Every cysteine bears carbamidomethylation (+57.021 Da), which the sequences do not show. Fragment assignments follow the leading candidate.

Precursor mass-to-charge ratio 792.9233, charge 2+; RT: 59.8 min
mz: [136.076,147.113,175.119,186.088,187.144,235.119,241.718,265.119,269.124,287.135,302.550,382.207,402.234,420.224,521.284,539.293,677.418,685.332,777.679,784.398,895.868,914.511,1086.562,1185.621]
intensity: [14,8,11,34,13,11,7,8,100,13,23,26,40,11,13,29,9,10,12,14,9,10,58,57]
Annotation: 136.076 -> Y immonium | 147.113 -> y(1) | 186.088 -> b(2) | 235.119 -> internal-HP | 269.124 -> b(3)-H2O | 287.135 -> b(3) | 382.207 -> b(4)-H2O | 402.234 -> y(4) | 521.284 -> y(5)-H2O | 539.293 -> y(5) | 914.511 -> y(8) | 1086.562 -> y(10) | 1185.621 -> y(11)
Peptide call: NATIVGDVYIHPSAK (99%)
Mods: none
Elemental formula: C71H113N19O22
Error: +0.8 ppm
Intensity explained: 77%
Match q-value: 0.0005
Taxon: Cajanus cajan
Observed mass: 1583.832 Da
Order not fixed by the main ion series: N1-A2, G6-D7, V8-I10, P12-A14

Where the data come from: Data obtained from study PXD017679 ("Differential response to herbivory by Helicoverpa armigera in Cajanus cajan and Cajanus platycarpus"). Sample origin: Cajanus cajan. Experimental condition: material: leaf. Proteins were proteolysed with trypsin. Which instrument? Q Exactive HF.